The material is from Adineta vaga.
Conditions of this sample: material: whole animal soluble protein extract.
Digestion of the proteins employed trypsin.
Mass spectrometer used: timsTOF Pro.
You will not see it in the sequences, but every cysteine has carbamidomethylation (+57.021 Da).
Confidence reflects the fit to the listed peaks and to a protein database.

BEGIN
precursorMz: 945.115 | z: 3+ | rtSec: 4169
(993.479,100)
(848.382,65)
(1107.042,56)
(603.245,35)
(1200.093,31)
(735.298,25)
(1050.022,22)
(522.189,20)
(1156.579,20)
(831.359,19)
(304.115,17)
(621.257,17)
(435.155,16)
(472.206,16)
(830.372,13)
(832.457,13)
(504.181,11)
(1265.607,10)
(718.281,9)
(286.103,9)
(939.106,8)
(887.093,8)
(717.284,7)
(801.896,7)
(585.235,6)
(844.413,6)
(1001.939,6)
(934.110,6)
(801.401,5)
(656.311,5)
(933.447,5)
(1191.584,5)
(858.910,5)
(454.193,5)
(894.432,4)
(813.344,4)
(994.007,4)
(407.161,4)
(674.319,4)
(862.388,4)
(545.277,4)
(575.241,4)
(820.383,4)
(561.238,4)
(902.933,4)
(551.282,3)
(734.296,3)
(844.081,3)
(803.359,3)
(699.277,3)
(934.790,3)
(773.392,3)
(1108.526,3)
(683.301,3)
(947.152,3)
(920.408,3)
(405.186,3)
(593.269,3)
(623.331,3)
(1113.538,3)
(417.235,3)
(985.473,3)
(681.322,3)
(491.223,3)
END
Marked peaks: 551.28 y4, 832.46 y7 +PIA, 801.40 y13(2+), 858.91 y14(2+) +D, 1156.58 y20(2+), 1200.09 y21(2+) +S, 1265.61 y22(2+) +M, 844.08 y22(3+), 887.09 y23(3+) +E, 304.12 b3 +SSE, 435.16 b4 +M, 522.19 b5 +S, 1191.58 y21-NH3(2+), 286.10 b3-H2O, 504.18 b5-H2O, 407.16 a4, 939.11 precursor-H2O(3+), 801.90 y13(2+)+i, 844.41 y22(3+)+i
Shortlist: {"SSEMSINIPTGDGEYKEYPIAEQFK": "90%"}
PTMs: none
Calculated monoisotopic mass: 2832.3164 Da
Explained intensity: 28%
Cleavages seen: 8 of 24
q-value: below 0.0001